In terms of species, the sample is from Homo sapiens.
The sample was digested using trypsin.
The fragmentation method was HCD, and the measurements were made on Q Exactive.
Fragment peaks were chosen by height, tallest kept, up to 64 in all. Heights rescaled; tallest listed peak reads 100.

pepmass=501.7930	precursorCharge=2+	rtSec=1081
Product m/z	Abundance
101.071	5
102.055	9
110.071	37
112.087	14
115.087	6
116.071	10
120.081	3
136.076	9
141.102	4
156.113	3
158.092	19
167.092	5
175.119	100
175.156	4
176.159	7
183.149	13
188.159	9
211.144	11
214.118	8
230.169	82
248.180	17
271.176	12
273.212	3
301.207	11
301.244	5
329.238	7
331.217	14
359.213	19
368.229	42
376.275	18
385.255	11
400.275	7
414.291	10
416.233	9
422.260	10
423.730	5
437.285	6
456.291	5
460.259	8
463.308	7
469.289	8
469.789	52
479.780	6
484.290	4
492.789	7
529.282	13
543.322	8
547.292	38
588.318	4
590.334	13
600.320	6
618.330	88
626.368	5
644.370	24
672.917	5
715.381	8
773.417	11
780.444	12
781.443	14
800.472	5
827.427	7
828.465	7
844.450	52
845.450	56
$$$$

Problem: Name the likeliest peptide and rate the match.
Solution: [+229.1629]-ETSAPLR (0.99)

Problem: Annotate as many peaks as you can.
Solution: {"175.119": "y1", "618.330": "b4", "230.169": "tag ion", "368.229": "y3-17", "547.292": "b3", "644.370": "y6", "158.092": "y1-17", "359.213": "b1", "112.087": "imm(R-17)", "331.217": "a1", "590.334": "a4", "183.149": "internal-PL-28", "529.282": "b3-18", "271.176": "y2-17", "211.144": "internal-PL", "385.255": "y3", "102.055": "imm(E)", "715.381": "b5", "460.259": "b2", "543.322": "y5", "492.789": "p-18^2+", "828.465": "b6", "600.320": "b4-18", "800.472": "a6", "626.368": "y6-18", "456.291": "y4"}

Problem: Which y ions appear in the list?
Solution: y1, y3, y4, y5 and y6.

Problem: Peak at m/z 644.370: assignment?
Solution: The signal at m/z 644.370 is annotated y6: the last 6 residues (TSAPLR), charge 1+.